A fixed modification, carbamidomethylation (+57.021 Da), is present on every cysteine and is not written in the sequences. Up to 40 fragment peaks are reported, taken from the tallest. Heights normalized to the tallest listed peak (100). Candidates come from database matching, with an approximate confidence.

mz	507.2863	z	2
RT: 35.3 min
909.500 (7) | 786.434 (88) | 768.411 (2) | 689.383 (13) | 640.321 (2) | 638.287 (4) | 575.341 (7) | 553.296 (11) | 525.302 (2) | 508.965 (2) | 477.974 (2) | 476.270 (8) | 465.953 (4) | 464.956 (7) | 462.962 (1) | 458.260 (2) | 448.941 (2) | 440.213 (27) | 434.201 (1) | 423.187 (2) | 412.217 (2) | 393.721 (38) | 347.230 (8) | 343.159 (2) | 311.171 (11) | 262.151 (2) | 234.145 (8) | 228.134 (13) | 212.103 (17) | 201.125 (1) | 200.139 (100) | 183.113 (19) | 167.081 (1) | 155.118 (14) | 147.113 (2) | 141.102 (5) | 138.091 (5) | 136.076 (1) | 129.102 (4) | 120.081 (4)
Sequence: NLPNVEISK - 0.99
Mods: none; Theoretical neutral mass: 1012.5553 Da; From protein: Ubiquitin-conjugating enzyme E2 variant 3 (UEVLD, Q8IX04); Protein positions: 230-238; Protein's organism: Homo sapiens; Neutral mass: 1012.558 Da; Stretches of unproven order: N1-L2
Peak assignments: 129.102 (y1-H2O) | 147.113 (y1) | 183.113 (int IS-H2O) | 200.139 (a2) | 201.125 (int IS) | 212.103 (int PN) | 228.134 (b2) | 234.145 (y2) | 311.171 (int PNV) | 343.159 (int NVE) | 347.230 (y3) | 393.721 (y7++) | 440.213 (int PNVE) | 458.260 (y4-H2O) | 476.270 (y4) | 553.296 (int PNVEI) | 575.341 (y5) | 689.383 (y6) | 786.434 (y7)

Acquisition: Source organism: Homo sapiens. How were the ions fragmented? By HCD.